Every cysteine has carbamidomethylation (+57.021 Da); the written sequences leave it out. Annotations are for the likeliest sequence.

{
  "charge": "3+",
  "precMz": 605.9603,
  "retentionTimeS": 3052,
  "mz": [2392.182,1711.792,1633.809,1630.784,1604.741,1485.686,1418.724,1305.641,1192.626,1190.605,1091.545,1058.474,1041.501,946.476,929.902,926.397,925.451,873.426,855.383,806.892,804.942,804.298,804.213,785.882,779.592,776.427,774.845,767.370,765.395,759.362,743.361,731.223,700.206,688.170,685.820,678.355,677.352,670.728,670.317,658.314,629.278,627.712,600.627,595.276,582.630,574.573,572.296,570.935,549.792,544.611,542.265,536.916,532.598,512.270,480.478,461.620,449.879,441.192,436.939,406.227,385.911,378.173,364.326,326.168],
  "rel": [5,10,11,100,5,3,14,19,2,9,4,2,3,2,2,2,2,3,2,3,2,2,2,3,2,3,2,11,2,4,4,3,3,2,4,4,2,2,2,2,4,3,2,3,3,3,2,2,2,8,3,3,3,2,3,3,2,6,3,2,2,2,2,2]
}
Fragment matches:
406.227	y4
677.352	y6
776.427	y7
1091.545	y9
1190.605	y10
1305.641	y11
1418.724	y12
767.370	y13++
1630.784	y14
806.892	y14-H2O++
326.168	internal PDI
441.192	internal PDID
Putative peptide: ANPDIDVEWVRDGTTK
Confidence: 0.99
Also possible: nothing close
Modifications: none | Monoisotopic mass: 1814.8799 Da | Backbone bonds with an ion: 9 of 15 | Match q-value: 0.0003 | Order taken from the database: A1-N2, E8-W9, R11-D12, G13-K16

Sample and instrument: Proteins were proteolysed with trypsin. Data were collected on timsTOF Pro.